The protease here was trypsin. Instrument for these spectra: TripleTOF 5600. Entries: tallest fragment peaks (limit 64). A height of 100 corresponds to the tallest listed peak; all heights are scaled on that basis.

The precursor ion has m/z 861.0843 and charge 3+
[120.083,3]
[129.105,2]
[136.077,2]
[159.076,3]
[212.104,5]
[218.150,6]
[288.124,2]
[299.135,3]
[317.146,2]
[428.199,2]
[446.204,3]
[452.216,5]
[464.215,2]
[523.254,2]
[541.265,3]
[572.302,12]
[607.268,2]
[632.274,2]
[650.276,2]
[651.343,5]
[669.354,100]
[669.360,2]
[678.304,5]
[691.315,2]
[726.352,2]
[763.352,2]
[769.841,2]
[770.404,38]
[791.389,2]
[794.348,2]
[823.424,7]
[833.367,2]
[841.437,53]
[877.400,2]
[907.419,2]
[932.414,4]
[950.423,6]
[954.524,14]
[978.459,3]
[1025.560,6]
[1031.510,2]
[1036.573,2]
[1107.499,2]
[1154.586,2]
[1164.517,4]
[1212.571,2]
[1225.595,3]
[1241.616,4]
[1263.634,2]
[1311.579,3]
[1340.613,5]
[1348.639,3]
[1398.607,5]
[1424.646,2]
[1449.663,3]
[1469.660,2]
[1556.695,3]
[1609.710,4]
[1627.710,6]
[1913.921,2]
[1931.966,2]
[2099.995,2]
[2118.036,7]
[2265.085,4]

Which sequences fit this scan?
ASASFGEGSGVKFDSEAIATPPAADAK
Match probability: 99%

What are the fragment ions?
120.083 imm F, 159.076 b2, 212.104 b3-H2O, 218.150 y2, 299.135 b4-H2O, 317.146 b4, 446.204 b5-H2O, 452.216 int. PPAAD, 464.215 b5, 523.254 int. PPAADA, 572.302 y6, 632.274 b7-H2O, 650.276 b7, 651.343 y7-H2O, 669.354 y7, 769.841 b16-H2O++, 770.404 y8, 823.424 y9-H2O, 841.437 y9, 932.414 b11-H2O, 950.423 b11, 954.524 y10, 1025.560 y11, 1154.586 y12, 1225.595 b13, 1340.613 b14, 1556.695 b16, 1609.710 b17-H2O, 1627.710 b17, 1931.966 y20, 2099.995 y22-H2O, 2118.036 y22, 2265.085 y23

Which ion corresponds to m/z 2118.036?
m/z 2118.036: y22, the last 22 residues (GEGSGVKFDSEAIATPPAADAK), charge 1+.

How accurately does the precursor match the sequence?
Error in ppm: -1.3 (calculated m/z 861.0854).

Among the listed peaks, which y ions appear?
y2, y6, y7, y8, y9, y10, y11, y12, y20, y22 and y23.